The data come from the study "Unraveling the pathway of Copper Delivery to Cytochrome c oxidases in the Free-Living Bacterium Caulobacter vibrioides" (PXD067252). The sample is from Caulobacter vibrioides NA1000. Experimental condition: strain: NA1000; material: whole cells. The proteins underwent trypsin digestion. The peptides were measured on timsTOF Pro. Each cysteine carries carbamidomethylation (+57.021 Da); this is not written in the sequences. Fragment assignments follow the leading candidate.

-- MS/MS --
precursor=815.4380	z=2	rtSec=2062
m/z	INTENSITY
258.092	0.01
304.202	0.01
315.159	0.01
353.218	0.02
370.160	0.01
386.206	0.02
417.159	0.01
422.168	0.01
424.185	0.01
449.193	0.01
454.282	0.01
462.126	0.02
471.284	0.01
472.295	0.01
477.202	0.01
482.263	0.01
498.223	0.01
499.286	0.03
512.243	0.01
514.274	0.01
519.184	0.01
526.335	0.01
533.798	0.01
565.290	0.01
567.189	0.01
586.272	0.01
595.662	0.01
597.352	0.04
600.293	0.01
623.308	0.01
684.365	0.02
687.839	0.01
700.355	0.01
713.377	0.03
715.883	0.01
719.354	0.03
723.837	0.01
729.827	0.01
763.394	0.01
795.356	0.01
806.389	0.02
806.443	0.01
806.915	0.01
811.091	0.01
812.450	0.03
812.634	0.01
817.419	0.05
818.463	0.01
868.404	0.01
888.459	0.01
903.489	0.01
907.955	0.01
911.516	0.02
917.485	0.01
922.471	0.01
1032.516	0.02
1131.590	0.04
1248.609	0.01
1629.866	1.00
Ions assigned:
b(4): 386.21
b(5)-17: 482.26
b(5): 499.29
b(11)-17^2: 533.80
y(6)-18: 600.29
b(7): 713.38
y(14)^2: 715.88
y(7): 719.35
precursor-18^2: 806.44
precursor-17^2: 806.92
b(8): 812.45
b(9): 911.52
y(9): 917.49
y(10): 1032.52
y(11): 1131.59
precursor: 1629.87
Top candidate: KADAIVDVVTAEDVGK
Probability correct: 0.90
Lower-ranked matches: -
Modified residues: none | Molecular formula: C70H120N18O26 | Theoretical neutral mass: 1628.8621 Da | Share of listed intensity explained: 68% | Bonds covered: 7 of 15 | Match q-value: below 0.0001 | Protein: N-acetyl-glucosamine/N-acetyl-chitin oligosaccharide outer membrane transporter nagA (nagA, A0A0H3C6W8) | Position in protein: 54-69 | Taxon: Caulobacter vibrioides | Measured neutral mass: 1628.861 Da | Order not fixed by the main ion series: K1-A2, D3-A4, T10-K16